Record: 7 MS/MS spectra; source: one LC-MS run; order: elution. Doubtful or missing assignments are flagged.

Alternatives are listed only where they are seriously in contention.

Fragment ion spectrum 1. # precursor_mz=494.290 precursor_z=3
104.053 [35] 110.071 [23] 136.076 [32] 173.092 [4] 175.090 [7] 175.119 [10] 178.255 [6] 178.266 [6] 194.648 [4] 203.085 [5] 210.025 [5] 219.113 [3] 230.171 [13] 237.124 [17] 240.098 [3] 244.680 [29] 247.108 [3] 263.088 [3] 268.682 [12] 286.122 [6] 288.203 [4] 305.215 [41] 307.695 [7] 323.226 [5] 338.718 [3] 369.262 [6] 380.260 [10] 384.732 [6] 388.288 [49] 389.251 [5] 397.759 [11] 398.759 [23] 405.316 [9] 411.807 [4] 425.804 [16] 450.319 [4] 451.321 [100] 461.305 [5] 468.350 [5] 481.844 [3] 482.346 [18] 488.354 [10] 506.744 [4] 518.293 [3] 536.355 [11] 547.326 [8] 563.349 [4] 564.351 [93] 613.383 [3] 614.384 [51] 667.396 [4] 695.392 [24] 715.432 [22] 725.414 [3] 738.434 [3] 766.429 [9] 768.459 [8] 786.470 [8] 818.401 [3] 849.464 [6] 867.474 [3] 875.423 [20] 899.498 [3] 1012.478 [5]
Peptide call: K[+304.2071]MMATYK[+304.2071]
ID confidence: 70%
Runners-up: [+304.2071]-KMMATYK[+304.2071] 5%
Same sequence; the site is what is uncertain.
Matched peaks (best match):
104.053 [35](immonium M) 110.071 [23](unknown) 136.076 [32](immonium Y) 173.092 [4](int. AT) 175.090 [7](int. MA-CO) 175.119 [10](unknown) 178.255 [6](unknown) 178.266 [6](unknown) 194.648 [4](unknown) 203.085 [5](int. MA) 210.025 [5](unknown) 219.113 [3](unknown) 230.171 [13](unknown) 237.124 [17](unknown) 240.098 [3](unknown) 244.680 [29](unknown) 247.108 [3](unknown) 263.088 [3](int. MM) 268.682 [12](unknown) 286.122 [6](unknown) 288.203 [4](unknown) 305.215 [41](whole tag) 307.695 [7](y2++) 323.226 [5](unknown) 338.718 [3](unknown) 369.262 [6](unknown) 380.260 [10](unknown) 384.732 [6](y4-H2O++) 388.288 [49](unknown) 389.251 [5](unknown) 397.759 [11](unknown) 398.759 [23](unknown) 405.316 [9](a1) 411.807 [4](unknown) 425.804 [16](unknown) 450.319 [4](unknown) 451.321 [100](y1) 461.305 [5](unknown) 468.350 [5](unknown) 481.844 [3](unknown) 482.346 [18](unknown) 488.354 [10](unknown) 506.744 [4](unknown) 518.293 [3](unknown) 536.355 [11](a2) 547.326 [8](b2-NH3) 563.349 [4](unknown) 564.351 [93](b2) 613.383 [3](unknown) 614.384 [51](y2) 667.396 [4](a3) 695.392 [24](b3) 715.432 [22](y3) 725.414 [3](unknown) 738.434 [3](a4) 766.429 [9](b4) 768.459 [8](y4-H2O) 786.470 [8](y4) 818.401 [3](unknown) 849.464 [6](b5-H2O) 867.474 [3](b5) 875.423 [20](unknown) 899.498 [3](y5-H2O) 1012.478 [5](unknown)

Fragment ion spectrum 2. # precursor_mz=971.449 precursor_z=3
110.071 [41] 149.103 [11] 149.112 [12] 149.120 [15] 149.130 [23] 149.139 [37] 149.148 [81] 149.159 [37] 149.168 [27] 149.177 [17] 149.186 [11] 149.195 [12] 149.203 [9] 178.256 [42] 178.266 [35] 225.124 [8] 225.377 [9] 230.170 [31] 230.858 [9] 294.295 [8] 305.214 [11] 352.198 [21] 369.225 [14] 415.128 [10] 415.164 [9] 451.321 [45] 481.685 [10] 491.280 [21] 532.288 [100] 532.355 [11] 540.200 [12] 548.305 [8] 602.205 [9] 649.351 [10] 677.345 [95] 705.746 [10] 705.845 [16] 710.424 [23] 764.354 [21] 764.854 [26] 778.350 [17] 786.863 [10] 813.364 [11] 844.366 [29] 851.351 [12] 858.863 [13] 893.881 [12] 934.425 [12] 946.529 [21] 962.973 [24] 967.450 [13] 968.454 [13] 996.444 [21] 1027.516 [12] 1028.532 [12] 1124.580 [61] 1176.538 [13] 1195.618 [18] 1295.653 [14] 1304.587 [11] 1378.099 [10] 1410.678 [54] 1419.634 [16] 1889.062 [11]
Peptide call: [+304.2071]-GEGEPC[+57.0215]GGGAAGGGHC[+57.0215]APGMEC[+57.0215]VK[+304.2071] isolated at M+2
ID confidence: 99%
Matched intensity: 30%
Matched peaks:
110.071 [41](immonium H) 149.103 [11](unknown) 149.112 [12](unknown) 149.120 [15](unknown) 149.130 [23](unknown) 149.139 [37](unknown) 149.148 [81](unknown) 149.159 [37](unknown) 149.168 [27](unknown) 149.177 [17](unknown) 149.186 [11](unknown) 149.195 [12](unknown) 149.203 [9](unknown) 178.256 [42](unknown) 178.266 [35](unknown) 225.124 [8](unknown) 225.377 [9](unknown) 230.170 [31](unknown) 230.858 [9](unknown) 294.295 [8](unknown) 305.214 [11](whole tag) 352.198 [21](unknown) 369.225 [14](unknown) 415.128 [10](unknown) 415.164 [9](int. PGME) 451.321 [45](y1) 481.685 [10](unknown) 491.280 [21](b2) 532.288 [100](unknown) 532.355 [11](unknown) 540.200 [12](unknown) 548.305 [8](b3) 602.205 [9](unknown) 649.351 [10](a4) 677.345 [95](b4) 705.746 [10](unknown) 705.845 [16](unknown) 710.424 [23](y3) 764.354 [21](unknown) 764.854 [26](unknown) 778.350 [17](b15++) 786.863 [10](unknown) 813.364 [11](unknown) 844.366 [29](unknown) 851.351 [12](unknown) 858.863 [13](unknown) 893.881 [12](b17++) 934.425 [12](b6) 946.529 [21](unknown) 962.973 [24](unknown) 967.450 [13](unknown) 968.454 [13](unknown) 996.444 [21](unknown) 1027.516 [12](y6) 1028.532 [12](unknown) 1124.580 [61](y7) 1176.538 [13](b10) 1195.618 [18](y8) 1295.653 [14](unknown) 1304.587 [11](b12) 1378.099 [10](unknown) 1410.678 [54](unknown) 1419.634 [16](unknown) 1889.062 [11](unknown)

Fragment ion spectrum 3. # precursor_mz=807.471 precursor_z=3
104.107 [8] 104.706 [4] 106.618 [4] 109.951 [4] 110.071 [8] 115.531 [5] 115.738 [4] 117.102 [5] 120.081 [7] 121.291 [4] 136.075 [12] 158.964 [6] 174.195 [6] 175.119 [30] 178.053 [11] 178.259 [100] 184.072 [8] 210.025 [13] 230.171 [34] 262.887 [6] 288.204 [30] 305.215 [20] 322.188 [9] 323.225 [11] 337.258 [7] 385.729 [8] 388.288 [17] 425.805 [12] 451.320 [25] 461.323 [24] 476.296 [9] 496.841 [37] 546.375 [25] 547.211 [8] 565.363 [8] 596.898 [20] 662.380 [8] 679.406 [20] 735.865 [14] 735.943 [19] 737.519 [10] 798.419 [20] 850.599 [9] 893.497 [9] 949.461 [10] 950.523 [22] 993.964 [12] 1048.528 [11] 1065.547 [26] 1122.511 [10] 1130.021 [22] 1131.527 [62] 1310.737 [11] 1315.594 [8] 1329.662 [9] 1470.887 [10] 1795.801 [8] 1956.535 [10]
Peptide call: [+304.2071]-K[+304.2071]LAAVTYN[+0.9840]GVDNNK[+304.2071]
ID confidence: 99%
Matched intensity: 38%
Matched peaks:
104.107 [8](unknown) 104.706 [4](unknown) 106.618 [4](unknown) 109.951 [4](unknown) 110.071 [8](unknown) 115.531 [5](unknown) 115.738 [4](unknown) 117.102 [5](unknown) 120.081 [7](unknown) 121.291 [4](unknown) 136.075 [12](immonium Y) 158.964 [6](unknown) 174.195 [6](unknown) 175.119 [30](unknown) 178.053 [11](unknown) 178.259 [100](unknown) 184.072 [8](unknown) 210.025 [13](unknown) 230.171 [34](unknown) 262.887 [6](unknown) 288.204 [30](unknown) 305.215 [20](whole tag) 322.188 [9](unknown) 323.225 [11](unknown) 337.258 [7](unknown) 385.729 [8](unknown) 388.288 [17](unknown) 425.805 [12](b2++) 451.320 [25](y1) 461.323 [24](b3++) 476.296 [9](unknown) 496.841 [37](b4++) 546.375 [25](b5++) 547.211 [8](unknown) 565.363 [8](y2) 596.898 [20](b6++) 662.380 [8](y3-NH3) 679.406 [20](y3) 735.865 [14](unknown) 735.943 [19](b8++) 737.519 [10](b1) 798.419 [20](unknown) 850.599 [9](b2) 893.497 [9](y5) 949.461 [10](unknown) 950.523 [22](y6) 993.964 [12](unknown) 1048.528 [11](y7-NH3) 1065.547 [26](y7) 1122.511 [10](unknown) 1130.021 [22](unknown) 1131.527 [62](unknown) 1310.737 [11](unknown) 1315.594 [8](unknown) 1329.662 [9](y9) 1470.887 [10](b8) 1795.801 [8](unknown) 1956.535 [10](unknown)

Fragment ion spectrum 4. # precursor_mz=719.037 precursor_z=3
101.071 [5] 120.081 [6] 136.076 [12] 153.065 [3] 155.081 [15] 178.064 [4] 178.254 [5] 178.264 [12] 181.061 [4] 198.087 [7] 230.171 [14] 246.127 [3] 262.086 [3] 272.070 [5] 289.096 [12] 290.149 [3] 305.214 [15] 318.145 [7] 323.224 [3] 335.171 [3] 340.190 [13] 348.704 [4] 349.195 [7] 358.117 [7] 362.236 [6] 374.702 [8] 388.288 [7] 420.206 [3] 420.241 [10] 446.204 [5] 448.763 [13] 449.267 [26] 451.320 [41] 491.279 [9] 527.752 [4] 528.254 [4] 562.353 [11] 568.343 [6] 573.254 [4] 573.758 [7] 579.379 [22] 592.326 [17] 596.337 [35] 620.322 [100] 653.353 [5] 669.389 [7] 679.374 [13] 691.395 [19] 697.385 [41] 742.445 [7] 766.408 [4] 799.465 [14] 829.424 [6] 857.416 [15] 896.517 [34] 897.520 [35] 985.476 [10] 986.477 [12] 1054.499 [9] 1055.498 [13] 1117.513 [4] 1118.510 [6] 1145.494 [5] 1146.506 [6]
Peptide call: [+304.2071]-GSFTC[+57.0215]QC[+57.0215]LPGYQK[+304.2071] isolated at M+1
ID confidence: 99%
Matched intensity: 56%
Matched peaks:
101.071 [5](immonium Q) 120.081 [6](immonium F) 136.076 [12](immonium Y) 153.065 [3](unknown) 155.081 [15](int. PG) 178.064 [4](unknown) 178.254 [5](unknown) 178.264 [12](unknown) 181.061 [4](unknown) 198.087 [7](unknown) 230.171 [14](unknown) 246.127 [3](unknown) 262.086 [3](int. TC[+57.0215]) 272.070 [5](unknown) 289.096 [12](int. C[+57.0215]Q) 290.149 [3](unknown) 305.214 [15](whole tag) 318.145 [7](int. PGY) 323.224 [3](unknown) 335.171 [3](unknown) 340.190 [13](unknown) 348.704 [4](unknown) 349.195 [7](unknown) 358.117 [7](unknown) 362.236 [6](b1) 374.702 [8](unknown) 388.288 [7](unknown) 420.206 [3](unknown) 420.241 [10](unknown) 446.204 [5](int. PGYQ) 448.763 [13](y5++) 449.267 [26](b2) 451.320 [41](y1) 491.279 [9](unknown) 527.752 [4](unknown) 528.254 [4](unknown) 562.353 [11](y2-NH3) 568.343 [6](a3) 573.254 [4](unknown) 573.758 [7](unknown) 579.379 [22](y2) 592.326 [17](unknown) 596.337 [35](b3) 620.322 [100](unknown) 653.353 [5](unknown) 669.389 [7](a4) 679.374 [13](b4-H2O) 691.395 [19](unknown) 697.385 [41](b4) 742.445 [7](y3) 766.408 [4](unknown) 799.465 [14](y4) 829.424 [6](a5) 857.416 [15](b5) 896.517 [34](y5) 897.520 [35](y5 iso1) 985.476 [10](b6) 986.477 [12](b6 iso1) 1054.499 [9](unknown) 1055.498 [13](unknown) 1117.513 [4](unknown) 1118.510 [6](unknown) 1145.494 [5](unknown) 1146.506 [6](unknown)

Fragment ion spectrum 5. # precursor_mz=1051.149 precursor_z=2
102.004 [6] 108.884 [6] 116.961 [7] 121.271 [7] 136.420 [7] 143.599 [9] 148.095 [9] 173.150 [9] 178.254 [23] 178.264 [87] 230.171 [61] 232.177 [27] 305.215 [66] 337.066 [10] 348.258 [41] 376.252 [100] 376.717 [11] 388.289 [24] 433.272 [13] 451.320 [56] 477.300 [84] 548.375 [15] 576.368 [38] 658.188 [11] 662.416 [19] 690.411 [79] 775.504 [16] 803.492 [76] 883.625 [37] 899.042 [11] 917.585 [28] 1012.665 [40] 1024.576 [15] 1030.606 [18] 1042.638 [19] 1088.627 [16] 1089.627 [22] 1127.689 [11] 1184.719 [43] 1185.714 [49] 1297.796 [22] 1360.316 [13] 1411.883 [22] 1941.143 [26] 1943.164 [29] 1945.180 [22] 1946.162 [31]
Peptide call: [+304.2071]-ATVNLLGDEK[+304.2071]K[+304.2071] isolated at M+1
ID confidence: 99%
Matched intensity: 60%
Matched peaks:
102.004 [6](unknown) 108.884 [6](unknown) 116.961 [7](unknown) 121.271 [7](unknown) 136.420 [7](unknown) 143.599 [9](unknown) 148.095 [9](unknown) 173.150 [9](unknown) 178.254 [23](unknown) 178.264 [87](unknown) 230.171 [61](unknown) 232.177 [27](unknown) 305.215 [66](whole tag) 337.066 [10](unknown) 348.258 [41](a1) 376.252 [100](b1) 376.717 [11](unknown) 388.289 [24](unknown) 433.272 [13](unknown) 451.320 [56](y1) 477.300 [84](b2) 548.375 [15](a3) 576.368 [38](b3) 658.188 [11](unknown) 662.416 [19](a4) 690.411 [79](b4) 775.504 [16](a5) 803.492 [76](b5) 883.625 [37](y2) 899.042 [11](unknown) 917.585 [28](unknown) 1012.665 [40](y3) 1024.576 [15](unknown) 1030.606 [18](unknown) 1042.638 [19](unknown) 1088.627 [16](b8) 1089.627 [22](b8 iso1) 1127.689 [11](y4) 1184.719 [43](y5) 1185.714 [49](y5 iso1) 1297.796 [22](y6) 1360.316 [13](unknown) 1411.883 [22](unknown) 1941.143 [26](unknown) 1943.164 [29](unknown) 1945.180 [22](unknown) 1946.162 [31](unknown)

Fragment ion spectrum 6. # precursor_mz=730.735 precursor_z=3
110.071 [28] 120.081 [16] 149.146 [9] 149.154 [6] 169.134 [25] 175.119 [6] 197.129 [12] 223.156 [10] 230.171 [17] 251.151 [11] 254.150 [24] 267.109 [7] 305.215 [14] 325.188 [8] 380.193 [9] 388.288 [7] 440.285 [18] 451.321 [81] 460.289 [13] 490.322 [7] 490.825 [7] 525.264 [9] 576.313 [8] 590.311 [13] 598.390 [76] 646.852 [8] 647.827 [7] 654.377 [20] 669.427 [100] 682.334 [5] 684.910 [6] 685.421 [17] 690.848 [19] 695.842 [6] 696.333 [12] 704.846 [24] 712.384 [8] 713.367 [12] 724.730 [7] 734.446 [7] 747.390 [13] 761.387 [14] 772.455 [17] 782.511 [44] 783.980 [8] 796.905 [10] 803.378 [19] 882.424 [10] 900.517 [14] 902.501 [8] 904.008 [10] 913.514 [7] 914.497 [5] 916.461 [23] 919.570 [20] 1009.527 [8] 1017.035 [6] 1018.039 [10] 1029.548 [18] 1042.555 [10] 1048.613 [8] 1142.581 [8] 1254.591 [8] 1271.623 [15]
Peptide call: [+304.2071]-NN[+0.9840]GAGYFLEHLAFK[+304.2071]
ID confidence: 80%
Runners-up: [+304.2071]-N[+0.9840]NGAGYFLEHLAFK[+304.2071] 15%
Same sequence; the site is what is uncertain.
Matched peaks (best match):
110.071 [28](immonium H) 120.081 [16](immonium F) 149.146 [9](unknown) 149.154 [6](unknown) 169.134 [25](unknown) 175.119 [6](unknown) 197.129 [12](unknown) 223.156 [10](int. HL-CO) 230.171 [17](unknown) 251.151 [11](int. HL) 254.150 [24](unknown) 267.109 [7](int. EH) 305.215 [14](whole tag) 325.188 [8](unknown) 380.193 [9](int. LEH) 388.288 [7](unknown) 440.285 [18](unknown) 451.321 [81](y1) 460.289 [13](y5++) 490.322 [7](unknown) 490.825 [7](unknown) 525.264 [9](unknown) 576.313 [8](unknown) 590.311 [13](unknown) 598.390 [76](y2) 646.852 [8](unknown) 647.827 [7](unknown) 654.377 [20](unknown) 669.427 [100](y3) 682.334 [5](unknown) 684.910 [6](unknown) 685.421 [17](unknown) 690.848 [19](unknown) 695.842 [6](b10-H2O++) 696.333 [12](b10-NH3++) 704.846 [24](b10++) 712.384 [8](unknown) 713.367 [12](unknown) 724.730 [7](prec-H2O+++) 734.446 [7](unknown) 747.390 [13](unknown) 761.387 [14](b11++) 772.455 [17](unknown) 782.511 [44](y4) 783.980 [8](unknown) 796.905 [10](b12++) 803.378 [19](unknown) 882.424 [10](b6) 900.517 [14](unknown) 902.501 [8](unknown) 904.008 [10](unknown) 913.514 [7](unknown) 914.497 [5](unknown) 916.461 [23](unknown) 919.570 [20](y5) 1009.527 [8](unknown) 1017.035 [6](unknown) 1018.039 [10](unknown) 1029.548 [18](unknown) 1042.555 [10](unknown) 1048.613 [8](y6) 1142.581 [8](b8) 1254.591 [8](b9-NH3) 1271.623 [15](b9)

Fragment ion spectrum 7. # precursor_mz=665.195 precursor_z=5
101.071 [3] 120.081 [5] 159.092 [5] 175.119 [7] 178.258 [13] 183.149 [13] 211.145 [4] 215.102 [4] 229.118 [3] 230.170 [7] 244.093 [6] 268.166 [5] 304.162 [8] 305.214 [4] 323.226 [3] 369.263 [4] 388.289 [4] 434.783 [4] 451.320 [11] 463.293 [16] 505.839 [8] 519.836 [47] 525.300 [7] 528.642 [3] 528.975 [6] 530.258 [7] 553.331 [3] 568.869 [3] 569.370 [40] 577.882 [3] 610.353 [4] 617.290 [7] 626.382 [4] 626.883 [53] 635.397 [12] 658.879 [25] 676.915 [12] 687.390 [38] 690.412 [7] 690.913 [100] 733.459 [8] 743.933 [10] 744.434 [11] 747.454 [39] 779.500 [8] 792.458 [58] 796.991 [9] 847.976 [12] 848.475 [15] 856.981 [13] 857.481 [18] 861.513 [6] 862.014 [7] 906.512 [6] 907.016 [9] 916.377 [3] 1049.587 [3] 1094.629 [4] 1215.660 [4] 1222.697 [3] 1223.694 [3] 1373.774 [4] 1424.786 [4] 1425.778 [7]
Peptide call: [+304.2071]-K[+304.2071]MGLVDQLVEP[+15.9949]LGPGIK[+304.2071]SPEER isolated at M+1
ID confidence: 90%
Matched intensity: 62%
Matched peaks:
101.071 [3](immonium Q) 120.081 [5](unknown) 159.092 [5](unknown) 175.119 [7](y1) 178.258 [13](unknown) 183.149 [13](unknown) 211.145 [4](unknown) 215.102 [4](int. VD) 229.118 [3](int. VE) 230.170 [7](unknown) 244.093 [6](int. DQ) 268.166 [5](int. LGP) 304.162 [8](y2) 305.214 [4](whole tag) 323.226 [3](unknown) 369.263 [4](b1++) 388.289 [4](unknown) 434.783 [4](b2++) 451.320 [11](unknown) 463.293 [16](b3++) 505.839 [8](unknown) 519.836 [47](b4++) 525.300 [7](y6++) 528.642 [3](unknown) 528.975 [6](unknown) 530.258 [7](y4) 553.331 [3](unknown) 568.869 [3](unknown) 569.370 [40](b5++) 577.882 [3](unknown) 610.353 [4](y8++) 617.290 [7](y5) 626.382 [4](unknown) 626.883 [53](b6++) 635.397 [12](unknown) 658.879 [25](y9++) 676.915 [12](unknown) 687.390 [38](y10++) 690.412 [7](unknown) 690.913 [100](b7++) 733.459 [8](unknown) 743.933 [10](y11++) 744.434 [11](y11++ iso1) 747.454 [39](b8++) 779.500 [8](unknown) 792.458 [58](unknown) 796.991 [9](b9++) 847.976 [12](unknown) 848.475 [15](unknown) 856.981 [13](unknown) 857.481 [18](unknown) 861.513 [6](b10++) 862.014 [7](b10++ iso1) 906.512 [6](unknown) 907.016 [9](unknown) 916.377 [3](unknown) 1049.587 [3](y6) 1094.629 [4](unknown) 1215.660 [4](unknown) 1222.697 [3](unknown) 1223.694 [3](unknown) 1373.774 [4](y10) 1424.786 [4](unknown) 1425.778 [7](unknown)

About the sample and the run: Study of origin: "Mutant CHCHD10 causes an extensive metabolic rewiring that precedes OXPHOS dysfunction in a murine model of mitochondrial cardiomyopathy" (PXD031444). Taxonomy: Mus musculus. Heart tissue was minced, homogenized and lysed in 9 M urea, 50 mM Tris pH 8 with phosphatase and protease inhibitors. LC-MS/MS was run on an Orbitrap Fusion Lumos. The sample: material: heart. The digest was prepared with trypsin. Instrument = Orbitrap Fusion Lumos; fragmentation = HCD.